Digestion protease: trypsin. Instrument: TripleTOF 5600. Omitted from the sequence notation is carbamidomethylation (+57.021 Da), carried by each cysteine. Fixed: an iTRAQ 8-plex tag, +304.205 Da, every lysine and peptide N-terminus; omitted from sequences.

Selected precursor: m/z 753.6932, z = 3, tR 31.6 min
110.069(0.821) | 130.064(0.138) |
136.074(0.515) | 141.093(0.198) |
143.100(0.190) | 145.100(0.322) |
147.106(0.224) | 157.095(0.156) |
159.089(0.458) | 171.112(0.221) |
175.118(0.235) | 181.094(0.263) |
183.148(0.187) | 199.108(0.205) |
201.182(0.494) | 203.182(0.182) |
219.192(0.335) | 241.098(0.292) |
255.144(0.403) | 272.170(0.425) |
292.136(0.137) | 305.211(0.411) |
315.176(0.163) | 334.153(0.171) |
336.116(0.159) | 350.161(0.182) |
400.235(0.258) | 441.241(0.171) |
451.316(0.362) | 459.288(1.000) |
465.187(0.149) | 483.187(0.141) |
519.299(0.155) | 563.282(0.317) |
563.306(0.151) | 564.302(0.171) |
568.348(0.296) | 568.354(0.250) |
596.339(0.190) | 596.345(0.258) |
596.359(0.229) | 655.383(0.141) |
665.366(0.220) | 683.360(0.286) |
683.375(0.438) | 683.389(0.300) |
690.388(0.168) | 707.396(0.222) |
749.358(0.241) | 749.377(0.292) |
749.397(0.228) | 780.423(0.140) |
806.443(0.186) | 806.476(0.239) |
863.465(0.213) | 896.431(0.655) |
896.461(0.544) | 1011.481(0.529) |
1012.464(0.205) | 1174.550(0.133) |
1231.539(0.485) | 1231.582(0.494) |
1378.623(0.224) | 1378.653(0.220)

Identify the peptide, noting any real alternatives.
1. PGHSPTFGYDFWYQPR (confidence 99%)

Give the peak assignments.
y1 +R = 175.118, y2 +P = 272.170, y3 +Q = 400.235, y5 +WY = 749.377, y6 +F = 896.431, y7 +D = 1011.481, y8 +Y = 1174.550, y9 +G = 1231.539, y10 +F = 1378.623, b2 +PG = 459.288, b3 +H = 596.345, b4 +S = 683.375, b5 +P = 780.423, b6²⁺ +T = 441.241, y2-NH3 = 255.144, b4-H2O = 665.366, b6-H2O = 863.465, a3 = 568.348, a4 = 655.383, internal PT-CO = 171.112, internal PT = 199.108, internal FW = 334.153, internal GYD = 336.116, internal FGYD = 483.187, Imm-H = 110.069, Imm-Y = 136.074, Imm-W = 159.089, cleaved tag = 305.211

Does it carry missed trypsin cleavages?
No, none.